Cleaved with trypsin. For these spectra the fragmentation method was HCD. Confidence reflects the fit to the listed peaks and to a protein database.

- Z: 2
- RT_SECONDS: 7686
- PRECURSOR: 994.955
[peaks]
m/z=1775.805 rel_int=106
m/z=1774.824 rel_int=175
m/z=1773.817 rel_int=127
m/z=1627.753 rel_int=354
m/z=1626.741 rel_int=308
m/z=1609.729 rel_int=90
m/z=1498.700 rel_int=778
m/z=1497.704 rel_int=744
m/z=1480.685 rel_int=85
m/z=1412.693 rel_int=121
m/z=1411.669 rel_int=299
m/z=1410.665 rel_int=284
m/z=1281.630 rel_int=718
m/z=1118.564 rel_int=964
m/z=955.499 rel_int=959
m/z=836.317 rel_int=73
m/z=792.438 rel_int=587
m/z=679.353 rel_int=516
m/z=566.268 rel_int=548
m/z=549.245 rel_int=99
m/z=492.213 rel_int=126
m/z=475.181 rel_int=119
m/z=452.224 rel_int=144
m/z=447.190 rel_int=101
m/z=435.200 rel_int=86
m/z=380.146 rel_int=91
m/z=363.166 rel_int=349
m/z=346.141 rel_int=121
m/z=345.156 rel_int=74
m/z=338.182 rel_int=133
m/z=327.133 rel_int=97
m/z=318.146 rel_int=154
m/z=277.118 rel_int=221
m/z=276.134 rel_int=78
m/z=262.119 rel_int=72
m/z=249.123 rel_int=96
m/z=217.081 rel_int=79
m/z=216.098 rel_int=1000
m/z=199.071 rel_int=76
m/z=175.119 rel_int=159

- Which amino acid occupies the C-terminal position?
  It is arginine (R).

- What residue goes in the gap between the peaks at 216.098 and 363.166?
  The spacing of 147.068 matches phenylalanine (F), whose residue mass is 147.068.

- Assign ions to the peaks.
  175.119 y(1) +R, 338.182 y(2) +Y, 452.224 y(3) +N, 566.268 y(4) +N, 679.353 y(5) +L, 792.438 y(6) +L, 955.499 y(7) +Y, 1118.564 y(8) +Y, 1281.630 y(9) +Y, 1410.665 y(10) +E, 1497.704 y(11) +S, 1626.741 y(12) +E, 1773.817 y(13) +F, 216.098 b(2) +TN, 363.166 b(3) +F, 492.213 b(4) +E, 435.200 y(3)-NH3, 549.245 y(4)-NH3, 1480.685 y(11)-NH3, 1609.729 y(12)-NH3, 199.071 b(2)-NH3, 345.156 b(3)-H2O, 346.141 b(3)-NH3, 475.181 b(4)-NH3, 217.081 int. ES, 249.123 int. FE-CO, 262.119 int. NF, 277.118 int. FE, 327.133 int. YY, 380.146 int. SEY, 1411.669 y(10) 13C, 1498.700 y(11) 13C, 1627.753 y(12) 13C, 1774.824 y(13) 13C

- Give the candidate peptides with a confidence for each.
  TNFESEYYYLLNNYR
Probability: 99%
Close rivals: n/a

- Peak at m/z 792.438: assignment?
  m/z 792.438 corresponds to y(6), i.e. the last 6 residues (LLNNYR), charge 1+.

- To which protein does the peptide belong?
  KAP NTPase domain-containing protein (Bd0194, Q6MR98, Bdellovibrio bacteriovorus), residues 382 to 396.